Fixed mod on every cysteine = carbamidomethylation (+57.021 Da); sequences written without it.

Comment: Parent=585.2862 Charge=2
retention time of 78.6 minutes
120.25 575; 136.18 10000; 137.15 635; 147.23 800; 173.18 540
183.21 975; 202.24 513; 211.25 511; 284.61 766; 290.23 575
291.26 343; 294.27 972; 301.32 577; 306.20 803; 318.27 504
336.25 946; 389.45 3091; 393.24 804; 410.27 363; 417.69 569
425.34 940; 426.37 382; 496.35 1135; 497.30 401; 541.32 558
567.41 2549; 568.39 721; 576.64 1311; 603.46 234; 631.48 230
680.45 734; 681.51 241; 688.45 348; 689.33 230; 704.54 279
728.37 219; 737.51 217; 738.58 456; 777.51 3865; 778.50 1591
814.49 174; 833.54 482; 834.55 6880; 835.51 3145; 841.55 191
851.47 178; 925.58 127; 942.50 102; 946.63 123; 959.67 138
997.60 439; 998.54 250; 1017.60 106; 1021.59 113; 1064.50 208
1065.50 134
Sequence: DGYGPIAAMFK, probability 99%
Mods: none | Precursor error: -0.7 ppm | Intensity explained: 79% | Bond coverage: 9 of 10 | Residues whose order the peaks leave open: D1-G2
Ion assignments:
120.25 575 = Imm-F; 136.18 10000 = Imm-Y; 137.15 635 = unknown; 147.23 800 = y1+; 173.18 540 = b2+
183.21 975 = unknown; 202.24 513 = unknown; 211.25 511 = unknown; 284.61 766 = unknown; 290.23 575 = unknown
291.26 343 = unknown; 294.27 972 = y2+; 301.32 577 = unknown; 306.20 803 = unknown; 318.27 504 = b3-H2O+
336.25 946 = b3+; 389.45 3091 = y7++; 393.24 804 = b4+; 410.27 363 = unknown; 417.69 569 = unknown
425.34 940 = y3+; 426.37 382 = unknown; 496.35 1135 = y4+; 497.30 401 = y4+ M+1; 541.32 558 = unknown
567.41 2549 = y5+; 568.39 721 = y5+ M+1; 576.64 1311 = parent-H2O++; 603.46 234 = b6+; 631.48 230 = unknown
680.45 734 = y6+; 681.51 241 = y6+ M+1; 688.45 348 = unknown; 689.33 230 = unknown; 704.54 279 = unknown
728.37 219 = b8-NH3+; 737.51 217 = unknown; 738.58 456 = unknown; 777.51 3865 = y7+; 778.50 1591 = y7+ M+1
814.49 174 = unknown; 833.54 482 = unknown; 834.55 6880 = y8+; 835.51 3145 = y8+ M+1; 841.55 191 = unknown
851.47 178 = unknown; 925.58 127 = unknown; 942.50 102 = unknown; 946.63 123 = unknown; 959.67 138 = unknown
997.60 439 = y9+; 998.54 250 = y9+ M+1; 1017.60 106 = unknown; 1021.59 113 = unknown; 1064.50 208 = unknown
1065.50 134 = unknown

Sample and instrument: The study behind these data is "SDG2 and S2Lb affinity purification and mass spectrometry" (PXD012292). The sample was sourced from Arabidopsis thaliana. Recorded for this sample: material: seedlings; time: 10 days old. Enzyme used for proteolysis: trypsin. Instrument | Orbitrap Fusion. Fragment tolerance: 0.5 m/z.